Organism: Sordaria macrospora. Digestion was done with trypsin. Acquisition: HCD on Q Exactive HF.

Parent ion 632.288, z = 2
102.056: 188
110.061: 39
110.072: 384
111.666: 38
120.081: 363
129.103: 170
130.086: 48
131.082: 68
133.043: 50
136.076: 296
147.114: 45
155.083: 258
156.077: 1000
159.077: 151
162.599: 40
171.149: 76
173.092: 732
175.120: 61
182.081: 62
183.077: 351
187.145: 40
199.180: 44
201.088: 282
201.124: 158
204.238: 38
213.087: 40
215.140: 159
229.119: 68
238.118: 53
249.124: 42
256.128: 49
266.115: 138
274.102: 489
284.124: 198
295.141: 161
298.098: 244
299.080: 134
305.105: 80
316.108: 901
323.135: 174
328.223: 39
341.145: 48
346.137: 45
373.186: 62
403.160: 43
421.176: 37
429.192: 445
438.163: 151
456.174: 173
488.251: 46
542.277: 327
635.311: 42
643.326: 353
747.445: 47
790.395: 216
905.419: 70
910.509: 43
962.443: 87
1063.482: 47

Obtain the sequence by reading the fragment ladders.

The precursor has m/z 632.288 and charge 2+, which gives a neutral mass of 1262.561 Da.

The y series goes from the C-terminus, and its starting value is water plus a proton (19.018):
y1 156.077: +137.059 = H
y2 316.108: +160.031 = C(+57.02)
y3 429.192: +113.084 = L/I
y4 542.277: +113.085 = L/I
y5 643.326: +101.049 = T
y6 790.395: +147.069 = F
y7 905.419: +115.024 = D
y8 962.443: +57.024 = G
y9 1063.482: +101.039 = T
Beyond the last y ion, up to the whole peptide (MH+): 200.09 = a mass that would fit A + E

Sequence with mass gaps: [gap 200.09]TGDFTLLC[+57.0215]H. L stands for leucine or isoleucine, which have the same mass.

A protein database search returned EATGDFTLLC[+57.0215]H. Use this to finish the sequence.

200.09 = EA (calculated 200.080)
Whole peptide: calculated 1262.560 Da, measured 1262.561.

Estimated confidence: 99%
Labelled peaks: {"a1": 102.056, "H immonium": 110.072, "F immonium": 120.081, "int TG-CO": 131.082, "C(cam) immonium": 133.043, "y1": 156.077, "int TG": 159.077, "a2": 173.092, "b2-H2O": 183.077, "int TL-CO": 187.145, "b2": 201.088, "int TL": 215.140, "int FT": 249.124, "int TGD": 274.102, "b3-H2O": 284.124, "y2-H2O": 298.098, "y2": 316.108, "int TLL": 328.223, "b4-H2O": 341.145, "int TGDF": 421.176, "y3": 429.192, "b5-H2O": 456.174, "int TLLC[+57.0215]": 488.251, "y4": 542.277, "y5": 643.326, "y6": 790.395, "y7": 905.419, "y8": 962.443, "y9": 1063.482}